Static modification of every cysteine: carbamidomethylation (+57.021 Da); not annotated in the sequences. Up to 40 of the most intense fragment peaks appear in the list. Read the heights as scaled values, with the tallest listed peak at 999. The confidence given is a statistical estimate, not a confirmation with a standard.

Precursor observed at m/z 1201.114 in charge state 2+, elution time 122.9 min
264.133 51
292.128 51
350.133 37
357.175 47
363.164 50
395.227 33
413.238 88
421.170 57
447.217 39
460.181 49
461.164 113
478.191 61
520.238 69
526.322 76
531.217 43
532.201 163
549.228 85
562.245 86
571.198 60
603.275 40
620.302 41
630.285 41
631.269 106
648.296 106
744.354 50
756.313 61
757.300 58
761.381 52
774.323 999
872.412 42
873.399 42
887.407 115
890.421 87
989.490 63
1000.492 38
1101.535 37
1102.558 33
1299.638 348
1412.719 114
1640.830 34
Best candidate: QYADAVIEVLPTTLIPDDNEGK
Est. probability: 0.99
Next best: none found
Elemental formula: C106H169N25O38; Calculated monoisotopic mass: 2400.2060 Da; Backbone bonds with an ion: 15 of 21; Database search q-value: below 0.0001; Source protein: Phosphoribulokinase, chloroplastic (At1g32060, P25697); Residues the ladder does not order: Q1-Y2, P11-T12, P16-D17, N19-K22
Fragment annotation:
a2+: 264.133
b2+: 292.128
int YAD: 350.133
int ADAV: 357.175
b3+: 363.164
int AVIE: 413.238
int YADA: 421.170
y4+: 447.217
b4-H2O+: 460.181
b4-NH3+: 461.164
b4+: 478.191
int PTTLI: 526.322
b5-H2O+: 531.217
b5-NH3+: 532.201
b5+: 549.228
y5+: 562.245
int PDDNE: 571.198
a6+: 620.302
b6-H2O+: 630.285
b6-NH3+: 631.269
b6+: 648.296
b7-NH3+: 744.354
y7-H2O+: 756.313
y7-NH3+: 757.300
b7+: 761.381
y7+: 774.323
b8-H2O+: 872.412
b8-NH3+: 873.399
y8+: 887.407
b8+: 890.421
b9+: 989.490
y9+: 1000.492
y10+: 1101.535
y12+: 1299.638
y13+: 1412.719
y15+: 1640.830

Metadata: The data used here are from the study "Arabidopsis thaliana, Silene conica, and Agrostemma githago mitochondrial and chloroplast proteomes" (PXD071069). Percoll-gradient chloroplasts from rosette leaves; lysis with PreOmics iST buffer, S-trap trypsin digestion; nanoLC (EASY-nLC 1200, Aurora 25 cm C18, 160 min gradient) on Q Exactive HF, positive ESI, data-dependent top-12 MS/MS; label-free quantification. Experimental condition: organism: Arabidopsis thaliana; strain: Col-0; material: purified chloroplasts from rosette leaves; time: about 9 weeks after sowing; medium: potting mix, short day (10 h light); extract: PreOmics iST lysis, S-trap tryptic digest. Proteolysis: trypsin. Fragmentation: HCD; instrument: Q Exactive HF.